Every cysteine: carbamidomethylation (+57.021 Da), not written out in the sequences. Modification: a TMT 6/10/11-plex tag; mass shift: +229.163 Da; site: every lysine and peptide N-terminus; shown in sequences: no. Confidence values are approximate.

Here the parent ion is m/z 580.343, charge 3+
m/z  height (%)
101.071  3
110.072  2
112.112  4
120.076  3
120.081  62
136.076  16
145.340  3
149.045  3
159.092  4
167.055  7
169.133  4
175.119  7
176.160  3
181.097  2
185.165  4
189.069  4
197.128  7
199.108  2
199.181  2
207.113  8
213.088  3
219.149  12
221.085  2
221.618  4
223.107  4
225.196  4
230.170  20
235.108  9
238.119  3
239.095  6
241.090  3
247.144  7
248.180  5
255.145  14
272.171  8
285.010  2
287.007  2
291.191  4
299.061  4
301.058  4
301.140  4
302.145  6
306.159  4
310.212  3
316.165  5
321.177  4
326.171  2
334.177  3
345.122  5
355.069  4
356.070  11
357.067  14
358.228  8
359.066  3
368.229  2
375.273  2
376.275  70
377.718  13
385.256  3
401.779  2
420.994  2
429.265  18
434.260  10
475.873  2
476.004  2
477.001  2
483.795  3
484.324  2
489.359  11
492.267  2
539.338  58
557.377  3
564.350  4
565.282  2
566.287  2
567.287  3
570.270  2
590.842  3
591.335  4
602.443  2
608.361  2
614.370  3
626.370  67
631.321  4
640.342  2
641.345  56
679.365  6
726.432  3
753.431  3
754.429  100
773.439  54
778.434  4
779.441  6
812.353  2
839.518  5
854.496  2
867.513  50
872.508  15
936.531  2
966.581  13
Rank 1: QAPDLIVFSYK
Match confidence: 0.99
Mods: only the fixed ones | Theoretical neutral mass: 1738.0071 Da | Bonds covered: 9 of 10 | Protein's organism: Oceanidesulfovibrio marinus | Residues whose order the peaks leave open: P3-D4
Fragment annotation:
- 101.071: imm. Q
- 120.081: imm. F
- 136.076: imm. Y
- 207.113: FS-CO internal
- 213.088: PD internal
- 219.149: VF-CO internal
- 230.170: cleaved tag
- 235.108: FS internal
- 247.144: VF internal
- 316.165: VFS-H2O internal
- 326.171: PDL internal
- 334.177: VFS internal
- 358.228: b1
- 376.275: y1
- 429.265: b2
- 539.338: y2
- 608.361: y3-H2O
- 626.370: y3
- 641.345: b4
- 726.432: a5
- 754.429: b5
- 773.439: y4
- 839.518: a6
- 854.496: y5-H2O
- 867.513: b6
- 872.508: y5
- 966.581: b7

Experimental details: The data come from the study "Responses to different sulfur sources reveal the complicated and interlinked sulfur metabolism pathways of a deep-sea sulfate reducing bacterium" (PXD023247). The specimen is from Oceanidesulfovibrio marinus. Sample details: run type: fraction series; strain: CS1; material: cells. The proteins underwent trypsin digestion. The measurements used Q Exactive Plus as the mass spectrometer and HCD for fragmentation.